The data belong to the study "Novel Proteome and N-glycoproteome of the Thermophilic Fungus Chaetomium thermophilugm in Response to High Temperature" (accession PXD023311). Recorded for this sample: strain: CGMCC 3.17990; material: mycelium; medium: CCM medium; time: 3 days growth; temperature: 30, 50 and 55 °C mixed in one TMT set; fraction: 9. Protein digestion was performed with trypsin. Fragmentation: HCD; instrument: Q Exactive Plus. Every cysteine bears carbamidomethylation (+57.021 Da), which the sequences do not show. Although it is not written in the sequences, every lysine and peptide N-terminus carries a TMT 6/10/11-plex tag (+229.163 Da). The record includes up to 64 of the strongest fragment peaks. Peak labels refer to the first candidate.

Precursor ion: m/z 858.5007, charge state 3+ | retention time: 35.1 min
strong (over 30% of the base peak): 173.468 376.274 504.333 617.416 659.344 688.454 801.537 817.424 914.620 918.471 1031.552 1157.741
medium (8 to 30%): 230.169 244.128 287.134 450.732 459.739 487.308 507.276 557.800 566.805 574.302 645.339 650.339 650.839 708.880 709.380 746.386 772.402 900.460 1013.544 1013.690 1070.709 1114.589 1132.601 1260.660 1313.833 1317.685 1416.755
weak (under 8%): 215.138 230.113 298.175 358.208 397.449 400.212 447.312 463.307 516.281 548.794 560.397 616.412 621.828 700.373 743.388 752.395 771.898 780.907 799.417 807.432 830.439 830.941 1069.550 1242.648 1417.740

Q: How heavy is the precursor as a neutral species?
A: Subtract 1.00728 from the m/z and multiply the result by 3: 2572.480 Da.

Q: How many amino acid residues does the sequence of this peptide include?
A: Its length is 21 residues.

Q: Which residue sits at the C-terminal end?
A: K, lysine.

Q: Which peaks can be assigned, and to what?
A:
376.274 y1
504.333 y2
617.416 y3
688.454 y4
801.537 y5
914.620 y6
1013.690 y7
1070.709 y8
1157.741 y9
1313.833 y11
574.302 b3
645.339 b4
746.386 b5
817.424 b6
918.471 b7
1031.552 b8
1132.601 b9
1260.660 b10
1317.685 b11
1416.755 b12
487.308 y2-NH3
799.417 b6-H2O
900.460 b7-H2O
1013.544 b8-H2O
1114.589 b9-H2O
1242.648 b10-H2O
215.138 TL internal
230.113 TQ internal
244.128 ATA internal
287.134 TQG internal
230.169 whole tag

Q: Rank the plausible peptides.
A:
  NTEATATLTQGVSGVLLALQK: 99%

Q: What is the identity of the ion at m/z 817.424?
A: The signal at m/z 817.424 corresponds to b6, namely the first 6 residues (NTEATA), charge 1+.

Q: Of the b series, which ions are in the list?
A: b3, b4, b5, b6, b7, b8, b9, b10, b11 and b12.